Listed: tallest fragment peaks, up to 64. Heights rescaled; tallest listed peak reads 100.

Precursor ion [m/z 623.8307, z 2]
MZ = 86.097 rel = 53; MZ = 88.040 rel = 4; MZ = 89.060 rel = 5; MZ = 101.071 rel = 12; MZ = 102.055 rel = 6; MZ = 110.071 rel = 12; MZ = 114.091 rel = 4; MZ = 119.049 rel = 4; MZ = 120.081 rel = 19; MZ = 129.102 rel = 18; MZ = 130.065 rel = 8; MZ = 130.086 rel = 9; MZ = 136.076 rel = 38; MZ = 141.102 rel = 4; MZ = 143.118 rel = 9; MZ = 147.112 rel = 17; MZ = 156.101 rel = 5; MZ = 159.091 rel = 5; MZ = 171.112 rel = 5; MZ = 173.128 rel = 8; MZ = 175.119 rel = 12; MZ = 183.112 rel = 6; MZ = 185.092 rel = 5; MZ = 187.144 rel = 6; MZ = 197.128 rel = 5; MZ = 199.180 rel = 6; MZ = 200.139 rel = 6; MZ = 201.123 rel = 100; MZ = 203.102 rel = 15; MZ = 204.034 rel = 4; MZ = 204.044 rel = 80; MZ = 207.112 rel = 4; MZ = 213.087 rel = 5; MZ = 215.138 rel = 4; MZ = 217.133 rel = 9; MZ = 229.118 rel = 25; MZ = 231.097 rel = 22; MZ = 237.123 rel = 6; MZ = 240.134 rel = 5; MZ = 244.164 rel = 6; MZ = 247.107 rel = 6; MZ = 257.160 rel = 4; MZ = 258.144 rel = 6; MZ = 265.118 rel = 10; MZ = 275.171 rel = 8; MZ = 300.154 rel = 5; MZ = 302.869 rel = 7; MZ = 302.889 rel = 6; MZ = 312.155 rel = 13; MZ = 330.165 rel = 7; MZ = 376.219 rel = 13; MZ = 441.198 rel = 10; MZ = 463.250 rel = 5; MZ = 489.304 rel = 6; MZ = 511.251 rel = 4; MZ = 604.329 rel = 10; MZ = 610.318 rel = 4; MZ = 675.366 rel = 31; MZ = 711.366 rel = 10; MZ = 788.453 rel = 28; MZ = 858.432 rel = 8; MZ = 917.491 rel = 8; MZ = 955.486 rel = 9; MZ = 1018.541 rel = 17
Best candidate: N(+0.98)ITEIADLTQK
How sure: very high, 99%
Mods: deamidation on N1
Precursor mass error: +1.3 ppm
Bonds covered: 9 of 10
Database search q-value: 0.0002
Species: Mus musculus
Order taken from the database: N1-I2
Assigned peaks:
86.097  imm(L/I)
88.040  a1
101.071  imm(Q)
102.055  imm(E)
129.102  y1-H2O
130.086  y1-NH3
147.112  y1
187.144  int(IT-CO)
197.128  int(IT-H2O)
201.123  a2
203.102  int(TE-CO)
213.087  int(TE-H2O)
215.138  int(IT)
229.118  b2
231.097  int(TE)
257.160  y2-H2O
258.144  y2-NH3
275.171  y2
300.154  int(IAD)
312.155  b3-H2O
330.165  b3
376.219  y3
441.198  b4-H2O
489.304  y4
604.329  y5
675.366  y6
788.453  y7
917.491  y8
1018.541  y9

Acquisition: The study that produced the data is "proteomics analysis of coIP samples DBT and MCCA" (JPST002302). The biological material was derived from Mus musculus. Co-immunoprecipitation proteomics from mouse hearts to examine interaction partners of BCKDH complex component DBT and of MCCA in wild type versus mitolnc-deficient mice. Specific antibody pull-downs are compared with IgG control pull-downs, with three biological replicates per group, each analysed as several runs. Sample conditions: genotype: wild type; treatment: IgG control pull-down. The protease used was trypsin. The instrument in this experiment was Q Exactive; ions were fragmented by HCD.